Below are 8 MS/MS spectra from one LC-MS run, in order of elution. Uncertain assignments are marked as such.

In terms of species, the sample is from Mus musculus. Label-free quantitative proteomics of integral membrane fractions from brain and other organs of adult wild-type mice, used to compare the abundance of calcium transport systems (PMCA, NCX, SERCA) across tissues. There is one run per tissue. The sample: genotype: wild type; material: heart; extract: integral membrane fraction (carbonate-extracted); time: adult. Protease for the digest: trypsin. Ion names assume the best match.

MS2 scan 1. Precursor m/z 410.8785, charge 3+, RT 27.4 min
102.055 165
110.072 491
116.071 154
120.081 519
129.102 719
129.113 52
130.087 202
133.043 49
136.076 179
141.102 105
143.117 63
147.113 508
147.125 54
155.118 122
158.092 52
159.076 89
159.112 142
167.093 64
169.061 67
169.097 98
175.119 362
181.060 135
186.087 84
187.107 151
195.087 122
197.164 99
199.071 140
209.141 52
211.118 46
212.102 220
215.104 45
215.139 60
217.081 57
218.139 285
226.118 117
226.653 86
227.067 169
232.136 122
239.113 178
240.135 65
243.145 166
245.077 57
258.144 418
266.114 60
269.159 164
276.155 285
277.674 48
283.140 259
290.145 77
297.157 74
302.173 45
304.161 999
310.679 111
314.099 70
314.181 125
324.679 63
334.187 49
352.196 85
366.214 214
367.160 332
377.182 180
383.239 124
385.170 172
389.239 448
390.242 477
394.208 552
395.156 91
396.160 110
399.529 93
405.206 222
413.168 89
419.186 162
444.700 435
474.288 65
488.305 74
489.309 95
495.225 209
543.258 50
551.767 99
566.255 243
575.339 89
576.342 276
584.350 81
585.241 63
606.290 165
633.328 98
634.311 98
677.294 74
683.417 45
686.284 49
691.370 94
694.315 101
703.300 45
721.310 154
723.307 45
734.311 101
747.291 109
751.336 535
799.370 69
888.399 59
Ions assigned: immonium E (102.055); immonium H (110.072); immonium F (120.081); immonium R (129.113); y1-NH3 (158.092); y1 (175.119); b4-NH3(2+) (232.136); b5(2+) (269.159); y2 (304.161); b6-NH3(2+) (324.679); ITH-H2O internal (334.187); ITH internal (352.196); parent-NH3(3+) (405.206); y3 (419.186); y7(2+) (444.700); y8(2+) (495.225); y9-NH3(2+) (543.258); y9(2+) (551.767); y4 (566.255); y5-NH3 (677.294); y5 (694.315); y6-NH3 (734.311); y6 (751.336); y7 (888.399)
Best hit: KITHGQFDER
How sure: high, 99%
Modified residues: none | Calculated monoisotopic mass: 1229.6153 Da | Source protein: Creatine kinase S-type, mitochondrial (Ckmt2, Q6P8J7) | Neutral mass: 1229.614 Da | Order not fixed by the main ion series: none

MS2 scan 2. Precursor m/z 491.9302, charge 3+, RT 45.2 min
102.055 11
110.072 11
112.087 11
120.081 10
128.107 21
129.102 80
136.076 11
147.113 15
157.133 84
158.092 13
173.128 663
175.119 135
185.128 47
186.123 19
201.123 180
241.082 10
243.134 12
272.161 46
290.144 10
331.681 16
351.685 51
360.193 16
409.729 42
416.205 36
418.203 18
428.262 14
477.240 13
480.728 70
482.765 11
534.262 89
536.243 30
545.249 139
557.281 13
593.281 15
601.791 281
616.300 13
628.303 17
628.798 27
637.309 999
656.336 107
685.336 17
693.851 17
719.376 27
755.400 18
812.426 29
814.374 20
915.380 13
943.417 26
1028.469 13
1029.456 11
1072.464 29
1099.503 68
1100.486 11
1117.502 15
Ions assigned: a1 (102.055); immonium R-NH3 (112.087); y1-NH3 (158.092); y1 (175.119); y6(2+) (331.681); y7-NH3(2+) (351.685); y7(2+) (360.193); y8(2+) (409.729); y4 (477.240); y5 (534.262); b6 (656.336); y7 (719.376); b7 (755.400); b8 (812.426)
Best hit: (+27.99)-TRLAADVGKGSSQR
How sure: very low, 15%
Alternatives: T(+27.99)RLAADVGKGSSQR - very low, 15%
Neutral mass: 1472.769 Da

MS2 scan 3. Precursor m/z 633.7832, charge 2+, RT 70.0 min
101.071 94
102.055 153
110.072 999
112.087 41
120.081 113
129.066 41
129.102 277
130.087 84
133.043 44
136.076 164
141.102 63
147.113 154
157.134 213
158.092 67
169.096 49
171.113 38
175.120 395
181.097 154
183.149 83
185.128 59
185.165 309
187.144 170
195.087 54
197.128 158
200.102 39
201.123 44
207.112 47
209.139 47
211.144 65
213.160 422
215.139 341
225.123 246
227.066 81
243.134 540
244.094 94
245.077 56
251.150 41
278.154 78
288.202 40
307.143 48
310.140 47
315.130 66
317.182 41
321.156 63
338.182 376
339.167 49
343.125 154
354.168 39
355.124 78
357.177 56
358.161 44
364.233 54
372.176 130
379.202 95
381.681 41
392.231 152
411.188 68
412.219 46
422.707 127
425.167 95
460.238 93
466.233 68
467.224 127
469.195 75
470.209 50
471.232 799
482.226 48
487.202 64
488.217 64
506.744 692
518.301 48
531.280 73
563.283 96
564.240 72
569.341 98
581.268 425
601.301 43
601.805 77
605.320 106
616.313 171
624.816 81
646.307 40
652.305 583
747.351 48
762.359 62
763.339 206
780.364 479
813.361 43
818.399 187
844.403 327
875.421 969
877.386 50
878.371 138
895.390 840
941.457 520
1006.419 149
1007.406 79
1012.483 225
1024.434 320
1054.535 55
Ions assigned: immonium Q (101.071); a1 (102.055); immonium R-NH3 (112.087); immonium Y (136.076); y1-NH3 (158.092); y1 (175.120); a2 (215.139); b2-H2O (225.123); b2 (243.134); DQA internal (315.130); y2-NH3 (321.156); y2 (338.182); b3-H2O (354.168); LED internal (358.161); b3 (372.176); y6-H2O(2+) (381.681); y3 (467.224); b4-H2O (469.195); b4 (487.202); y4-NH3 (564.240); y4 (581.268); y5 (652.305); y6-H2O (762.359); y6-NH3 (763.339); y6 (780.364); y7-H2O (877.386); y7-NH3 (878.371); y7 (895.390); y8-H2O (1006.419); y8-NH3 (1007.406); y8 (1024.434)
Best hit: (+27.99)-TLEDQANEYR
How sure: medium, 70%
Alternatives: T(+27.99)LEDQANEYR - very low, 15%
Source protein: Myosin-6 (Myh6, Q02566) | Neutral mass: 1265.552 Da

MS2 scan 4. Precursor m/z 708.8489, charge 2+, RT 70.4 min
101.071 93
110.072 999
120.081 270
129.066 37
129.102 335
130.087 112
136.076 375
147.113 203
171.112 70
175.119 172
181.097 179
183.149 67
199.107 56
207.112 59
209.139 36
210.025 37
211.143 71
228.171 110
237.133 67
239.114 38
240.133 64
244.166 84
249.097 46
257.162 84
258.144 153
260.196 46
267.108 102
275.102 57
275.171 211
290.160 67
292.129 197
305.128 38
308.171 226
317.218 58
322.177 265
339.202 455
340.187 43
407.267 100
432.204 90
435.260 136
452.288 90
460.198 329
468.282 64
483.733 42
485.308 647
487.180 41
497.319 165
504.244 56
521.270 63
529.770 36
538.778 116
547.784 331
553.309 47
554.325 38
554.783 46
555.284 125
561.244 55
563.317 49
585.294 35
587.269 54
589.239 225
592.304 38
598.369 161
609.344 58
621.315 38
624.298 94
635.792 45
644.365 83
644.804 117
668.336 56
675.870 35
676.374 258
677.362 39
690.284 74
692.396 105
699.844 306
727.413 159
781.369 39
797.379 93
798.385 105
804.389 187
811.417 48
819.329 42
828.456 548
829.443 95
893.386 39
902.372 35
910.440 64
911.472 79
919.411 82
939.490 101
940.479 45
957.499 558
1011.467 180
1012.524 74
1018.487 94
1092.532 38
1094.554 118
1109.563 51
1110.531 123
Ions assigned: immonium H (110.072); immonium F (120.081); y1-H2O (129.102); y1-NH3 (130.087); y1 (147.113); TP-CO internal (171.112); TP-H2O internal (181.097); TP internal (199.107); HE-CO internal (239.114); y2 (244.166); HE-H2O internal (249.097); HE internal (267.108); b2-H2O (305.128); a3 (432.204); b3 (460.198); y4 (497.319); y9-H2O(2+) (538.778); y9(2+) (547.784); a4 (561.244); b9(2+) (587.269); b4 (589.239); y5 (598.369); y10(2+) (621.315); b10(2+) (635.792); b5 (690.284); parent-H2O(2+) (699.844); y6 (727.413); b6 (819.329); y7 (828.456); b7-H2O (902.372); y8-H2O (939.490); y8-NH3 (940.479); y8 (957.499); y9 (1094.554)
Best hit: (+27.99)-FFHETETPRPK
How sure: fairly high, 85%
Modified residues: formylation on the N-terminus | Calculated monoisotopic mass: 1415.6834 Da | Source protein: NADH dehydrogenase [ubiquinone] 1 alpha subcomplex subunit 6 (Ndufa6, Q9CQZ5) | Neutral mass: 1415.683 Da | Order not fixed by the main ion series: P8-R9

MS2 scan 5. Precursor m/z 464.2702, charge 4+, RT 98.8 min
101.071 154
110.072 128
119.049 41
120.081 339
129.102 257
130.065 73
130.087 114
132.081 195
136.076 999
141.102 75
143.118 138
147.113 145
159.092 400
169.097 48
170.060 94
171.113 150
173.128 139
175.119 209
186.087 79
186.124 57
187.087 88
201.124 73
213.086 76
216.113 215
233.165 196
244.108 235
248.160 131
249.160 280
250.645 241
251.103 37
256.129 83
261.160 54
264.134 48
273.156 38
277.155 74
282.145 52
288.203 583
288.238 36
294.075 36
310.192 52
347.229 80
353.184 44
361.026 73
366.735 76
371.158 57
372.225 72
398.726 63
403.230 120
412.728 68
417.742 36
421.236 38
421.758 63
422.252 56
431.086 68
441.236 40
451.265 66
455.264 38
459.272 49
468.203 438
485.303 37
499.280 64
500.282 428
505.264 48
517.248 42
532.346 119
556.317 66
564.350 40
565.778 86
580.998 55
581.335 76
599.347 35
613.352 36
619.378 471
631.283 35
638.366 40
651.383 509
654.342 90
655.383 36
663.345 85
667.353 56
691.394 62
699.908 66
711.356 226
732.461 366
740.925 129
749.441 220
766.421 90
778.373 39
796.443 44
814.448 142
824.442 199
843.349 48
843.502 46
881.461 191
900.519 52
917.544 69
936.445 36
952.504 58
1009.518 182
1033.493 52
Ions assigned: immonium Q (101.071); y1-H2O (129.102); y1-NH3 (130.087); a2 (143.118); y1 (147.113); immonium W (159.092); b2 (171.113); y2 (248.160); y5(2+) (310.192); y3 (347.229); y6(2+) (366.735); SK(+57.02)V internal (372.225); b7(2+) (412.728); y7-H2O(2+) (421.758); y7-NH3(2+) (422.252); y8(2+) (459.272); GWVR internal (499.280); y4 (532.346); y15(3+) (580.998); y15(3+) isotope (581.335); y5 (619.378); y12(2+) (699.908); y6 (732.461); y13-NH3(2+) (740.925); y13(2+) (749.441); a7 (796.443); b7 (824.442); y7-NH3 (843.502); y8-NH3 (900.519); y8 (917.544)
Best hit: LGWVRPDLGQLSK(+57.02)VTK
How sure: fairly high, 90%
Modified residues: carbamidomethylation on K13 | Calculated monoisotopic mass: 1853.0523 Da | Source protein: NADH dehydrogenase [ubiquinone] 1 alpha subcomplex subunit 8 (Ndufa8, Q9DCJ5) | Neutral mass: 1853.052 Da | Order not fixed by the main ion series: R5-D7, G9-Q10

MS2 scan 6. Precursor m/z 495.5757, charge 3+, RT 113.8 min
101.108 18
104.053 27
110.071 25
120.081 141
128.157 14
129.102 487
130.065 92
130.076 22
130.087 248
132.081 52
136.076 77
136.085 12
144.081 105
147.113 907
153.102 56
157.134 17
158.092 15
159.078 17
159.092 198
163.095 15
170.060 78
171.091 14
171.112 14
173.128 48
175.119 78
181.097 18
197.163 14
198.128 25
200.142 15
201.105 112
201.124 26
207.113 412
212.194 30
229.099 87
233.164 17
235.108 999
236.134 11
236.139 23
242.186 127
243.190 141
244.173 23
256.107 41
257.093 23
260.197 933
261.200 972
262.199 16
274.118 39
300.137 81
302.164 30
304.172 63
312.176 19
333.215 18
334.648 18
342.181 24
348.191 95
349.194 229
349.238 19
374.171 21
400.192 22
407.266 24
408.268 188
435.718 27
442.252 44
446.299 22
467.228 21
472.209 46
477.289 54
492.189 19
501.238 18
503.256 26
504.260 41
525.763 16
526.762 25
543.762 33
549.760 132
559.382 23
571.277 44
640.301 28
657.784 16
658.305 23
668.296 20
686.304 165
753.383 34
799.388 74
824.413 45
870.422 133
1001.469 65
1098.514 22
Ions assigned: immonium M (104.053); immonium H (110.071); y1-NH3 (158.092); immonium W (159.092); y1 (175.119); b2-H2O (256.107); b2 (274.118); y2 (312.176); y5-H2O(2+) (334.648); y6(2+) (400.192); y7(2+) (435.718); y3 (472.209); y8(2+) (501.238); y9(2+) (549.760); y4 (571.277); y5-H2O (668.296); y5 (686.304); y6 (799.388); y7 (870.422); y8 (1001.469); y9 (1098.514)
Best hit: WSLPMALS(+27.99)VC(+57.02)HR
How sure: low, 40%
Neutral mass: 1483.705 Da

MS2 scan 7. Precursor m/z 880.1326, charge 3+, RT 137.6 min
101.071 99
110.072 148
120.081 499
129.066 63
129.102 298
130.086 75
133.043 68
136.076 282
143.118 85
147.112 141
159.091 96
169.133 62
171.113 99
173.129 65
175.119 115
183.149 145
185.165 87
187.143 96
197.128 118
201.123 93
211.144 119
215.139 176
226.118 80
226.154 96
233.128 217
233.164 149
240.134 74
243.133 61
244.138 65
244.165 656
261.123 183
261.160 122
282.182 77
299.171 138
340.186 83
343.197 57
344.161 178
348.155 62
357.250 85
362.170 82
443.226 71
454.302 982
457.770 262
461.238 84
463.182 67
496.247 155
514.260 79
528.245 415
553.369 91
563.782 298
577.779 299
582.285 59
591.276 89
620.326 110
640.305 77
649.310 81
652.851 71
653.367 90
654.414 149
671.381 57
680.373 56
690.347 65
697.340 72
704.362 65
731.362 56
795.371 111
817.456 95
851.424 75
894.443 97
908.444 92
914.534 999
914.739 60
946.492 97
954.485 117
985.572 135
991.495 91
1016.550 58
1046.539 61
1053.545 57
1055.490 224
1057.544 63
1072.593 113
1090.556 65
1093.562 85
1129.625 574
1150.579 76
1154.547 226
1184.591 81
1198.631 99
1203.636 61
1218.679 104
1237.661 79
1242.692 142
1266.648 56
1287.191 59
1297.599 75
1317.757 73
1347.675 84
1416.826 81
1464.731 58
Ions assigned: immonium F (120.081); y1-H2O (129.102); y1-NH3 (130.086); immonium Y (136.076); LG-CO internal (143.118); y1 (147.112); VP-CO internal (169.133); LG internal (171.113); TV-CO internal (173.129); IP-CO internal (183.149); VP internal (197.128); TV internal (201.123); IP internal (211.144); a2 (215.139); y2-H2O (226.154); PY-CO internal (233.128); LF-CO internal (233.164); b2 (243.133); y2 (244.165); PY internal (261.123); LF internal (261.160); b3 (340.186); PYT-H2O internal (344.161); PYS internal (348.155); y3 (357.250); PYT internal (362.170); y4 (454.302); y8(2+) (457.770); IPYS internal (461.238); PYSD internal (463.182); y5 (553.369); PYSDK internal (591.276); b11-H2O(2+) (640.305); b11(2+) (649.310); y6 (654.414); PYSDKL internal (704.362); y8 (914.534); b8 (946.492); y9 (985.572); y19-NH3(2+) (1016.550); y10 (1072.593); b9 (1093.562); y11 (1129.625); b10 (1150.579); y22(2+) (1198.631); b11 (1297.599)
Best hit: (+27.99)-TIPYSDKLFGM(+15.99)VLGSAPYTVPLPK
How sure: low, 55%
Alternatives: TIPYS(+27.99)DKLFGM(+15.99)VLGSAPYTVPLPK - very low, 15%; T(+27.99)IPYSDKLFGM(+15.99)VLGSAPYTVPLPK - very low, 15%
Neutral mass: 2637.376 Da

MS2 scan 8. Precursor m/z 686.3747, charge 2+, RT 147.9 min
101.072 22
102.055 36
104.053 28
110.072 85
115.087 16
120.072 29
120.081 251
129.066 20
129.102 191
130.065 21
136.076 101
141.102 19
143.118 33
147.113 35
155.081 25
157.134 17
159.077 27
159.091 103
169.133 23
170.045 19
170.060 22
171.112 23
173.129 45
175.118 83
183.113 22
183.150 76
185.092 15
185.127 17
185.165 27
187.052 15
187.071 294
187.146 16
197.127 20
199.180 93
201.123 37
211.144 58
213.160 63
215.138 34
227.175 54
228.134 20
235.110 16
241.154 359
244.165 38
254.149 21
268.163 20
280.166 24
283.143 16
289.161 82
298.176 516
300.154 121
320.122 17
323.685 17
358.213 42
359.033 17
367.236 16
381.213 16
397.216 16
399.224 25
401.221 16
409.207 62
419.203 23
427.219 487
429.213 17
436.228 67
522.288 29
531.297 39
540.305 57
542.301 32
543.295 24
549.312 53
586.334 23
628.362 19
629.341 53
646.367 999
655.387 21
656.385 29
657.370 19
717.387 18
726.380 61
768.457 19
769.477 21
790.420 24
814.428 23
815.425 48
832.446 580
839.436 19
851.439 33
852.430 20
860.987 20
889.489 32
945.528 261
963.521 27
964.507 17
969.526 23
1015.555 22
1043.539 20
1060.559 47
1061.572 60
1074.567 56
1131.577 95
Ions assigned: immonium E (102.055); immonium F (120.081); LG-CO internal (143.118); GE-CO internal (159.077); immonium W (159.091); LG internal (171.112); y1 (175.118); PL-CO internal (183.150); GE internal (187.071); PL internal (211.144); a2 (213.160); b2 (241.154); b3-H2O (280.166); y3 (289.161); b3 (298.176); LGE internal (300.154); y6(2+) (323.685); PLF internal (358.213); a4 (399.224); b4-H2O (409.207); y4-NH3 (419.203); b4 (427.219); ELW internal (429.213); y4 (436.228); b5-H2O (522.288); b5 (540.305); y5 (549.312); y6-NH3 (629.341); y6 (646.367); b6 (726.380); y7-NH3 (815.425); y7 (832.446); y8 (945.528); y9 (1074.567)
Best hit: (+27.99)-VLGELWPLFGGR
How sure: fairly high, 85%
Modified residues: formylation on the N-terminus | Calculated monoisotopic mass: 1370.7347 Da | Source protein: ATP-binding cassette sub-family D member 3 (Abcd3, P55096) | Neutral mass: 1370.735 Da | Order not fixed by the main ion series: V1-L2